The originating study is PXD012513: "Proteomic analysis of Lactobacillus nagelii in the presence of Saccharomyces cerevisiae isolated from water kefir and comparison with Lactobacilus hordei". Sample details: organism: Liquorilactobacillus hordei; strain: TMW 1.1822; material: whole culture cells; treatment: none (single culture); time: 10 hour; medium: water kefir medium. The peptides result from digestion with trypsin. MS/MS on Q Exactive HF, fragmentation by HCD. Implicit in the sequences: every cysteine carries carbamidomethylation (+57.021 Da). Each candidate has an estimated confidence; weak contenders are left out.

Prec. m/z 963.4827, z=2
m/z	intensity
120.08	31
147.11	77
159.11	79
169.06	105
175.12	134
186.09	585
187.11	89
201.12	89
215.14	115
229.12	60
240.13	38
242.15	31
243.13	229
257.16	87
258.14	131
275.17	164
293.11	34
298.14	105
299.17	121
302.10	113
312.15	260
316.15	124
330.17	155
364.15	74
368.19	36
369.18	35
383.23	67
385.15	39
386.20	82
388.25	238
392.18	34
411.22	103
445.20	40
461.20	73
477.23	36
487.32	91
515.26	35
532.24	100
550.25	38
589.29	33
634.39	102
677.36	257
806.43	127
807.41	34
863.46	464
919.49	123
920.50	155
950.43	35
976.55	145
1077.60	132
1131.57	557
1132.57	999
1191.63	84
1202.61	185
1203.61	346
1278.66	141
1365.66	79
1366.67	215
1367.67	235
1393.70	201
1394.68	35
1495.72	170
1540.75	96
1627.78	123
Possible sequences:
- GQISFDSNTIGGDFVIQK, probability 99%
Mods: none
Chemical formula: C85H132N22O29
Explained intensity: 38%
Backbone bonds with an ion: 15 of 17
Neutral mass: 1924.951 Da
Residues the ladder does not order: G1-Q2, G12-D13
Interpreted peaks:
ion	m/z
imm(F)	120.08
y(1)	147.11
b(2)-NH3	169.06
b(2)	186.09
y(2)-H2O	257.16
y(2)-NH3	258.14
y(2)	275.17
b(3)	299.17
b(4)-H2O	368.19
b(4)-NH3	369.18
b(4)	386.20
y(3)	388.25
y(4)	487.32
b(5)-H2O	515.26
y(5)	634.39
y(7)	806.43
y(8)	863.46
b(9)	950.43
y(9)	976.55
y(10)	1077.60
y(11)	1191.63
y(12)	1278.66
y(13)	1393.70
y(14)	1540.75
y(15)	1627.78
Likely co-fragmented peptide: LESVEYAPDLEPYIER [z=2] - y(1) 175.12, b(2) 243.13, b(3) 330.17, y(5) 677.36, y(7) 919.49, y(9) 1131.57, y(10) 1202.61, y(11) 1365.66